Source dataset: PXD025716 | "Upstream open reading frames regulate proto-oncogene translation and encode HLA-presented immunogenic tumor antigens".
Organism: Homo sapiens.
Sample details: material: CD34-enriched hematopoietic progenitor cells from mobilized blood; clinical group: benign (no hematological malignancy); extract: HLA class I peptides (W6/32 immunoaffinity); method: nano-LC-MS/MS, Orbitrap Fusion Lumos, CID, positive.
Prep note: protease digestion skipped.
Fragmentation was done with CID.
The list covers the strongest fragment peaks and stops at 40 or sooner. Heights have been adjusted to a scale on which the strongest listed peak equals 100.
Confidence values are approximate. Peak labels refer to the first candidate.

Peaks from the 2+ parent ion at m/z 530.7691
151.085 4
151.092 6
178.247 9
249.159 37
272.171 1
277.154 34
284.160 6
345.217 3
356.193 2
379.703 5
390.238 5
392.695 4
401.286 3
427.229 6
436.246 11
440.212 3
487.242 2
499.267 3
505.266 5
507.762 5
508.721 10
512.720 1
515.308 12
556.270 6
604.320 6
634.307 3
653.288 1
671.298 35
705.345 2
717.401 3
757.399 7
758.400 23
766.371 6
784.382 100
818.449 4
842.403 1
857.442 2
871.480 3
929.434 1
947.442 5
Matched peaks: 356.193 is y3 +HSI, 427.229 is y4 +A, 556.270 is y5 +E, 671.298 is y6 +D, 784.382 is y7 +L, 392.695 is y7 2+, 947.442 is y8 +Y, 277.154 is b2 +LY, 390.238 is b3 +L, 505.266 is b4 +D, 634.307 is b5 +E, 705.345 is b6 +A, 842.403 is b7 +H, 929.434 is b8 +S, 653.288 is y6-H2O, 766.371 is y7-H2O, 249.159 is a2
Best hit: LYLDEAHSI
How sure: moderate, 70%
Competing matches: LYIDEAHSI, very weak, 30%
Mass alone cannot separate the I and L versions.
Precursor neutral mass: 1059.524 Da